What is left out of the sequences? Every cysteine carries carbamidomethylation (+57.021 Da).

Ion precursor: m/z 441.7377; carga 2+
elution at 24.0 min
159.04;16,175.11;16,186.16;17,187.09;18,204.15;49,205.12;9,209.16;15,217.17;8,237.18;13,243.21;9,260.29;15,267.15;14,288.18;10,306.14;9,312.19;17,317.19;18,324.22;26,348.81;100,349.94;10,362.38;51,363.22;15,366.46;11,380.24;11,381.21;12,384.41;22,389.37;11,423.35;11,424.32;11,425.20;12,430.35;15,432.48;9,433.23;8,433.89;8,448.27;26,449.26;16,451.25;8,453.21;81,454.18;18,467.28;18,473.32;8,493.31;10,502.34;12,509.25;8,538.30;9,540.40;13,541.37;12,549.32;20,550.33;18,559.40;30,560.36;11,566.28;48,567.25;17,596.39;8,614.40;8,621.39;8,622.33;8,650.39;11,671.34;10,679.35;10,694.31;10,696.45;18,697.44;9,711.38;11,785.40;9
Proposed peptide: DAHEIIGK
Probability: 99%
Other possibilities: none
Modified residues: none; Monoisotopic mass: 881.4607 Da; Mass error: +0.2 ppm; Backbone bonds with an ion: 6 of 7; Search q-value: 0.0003; Measured neutral mass: 881.461 Da
Marked peaks:
159.04  a2
186.16  y2-H2O
187.09  b2
204.15  y2
306.14  b3-H2O
317.19  y3
324.22  b3
348.81  y6++
384.41  y7++
430.35  y4
453.21  b4
454.18  b4 13C
559.40  y5
560.36  y5 13C
566.28  b5
567.25  b5 13C
679.35  b6
696.45  y6
697.44  y6 13C

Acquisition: Conditions of this sample: organism: enrichment culture (Acetobacterium wieringae and Comamonas sp.); material: cells; medium: H2/bicarbonate minimal medium; treatment: isoprene; time: 10 days. Enzymatic digestion was performed using trypsin. Acquisition: HCD on Orbitrap Fusion Lumos. The fragment scans are low resolution (about ±0.5 m/z).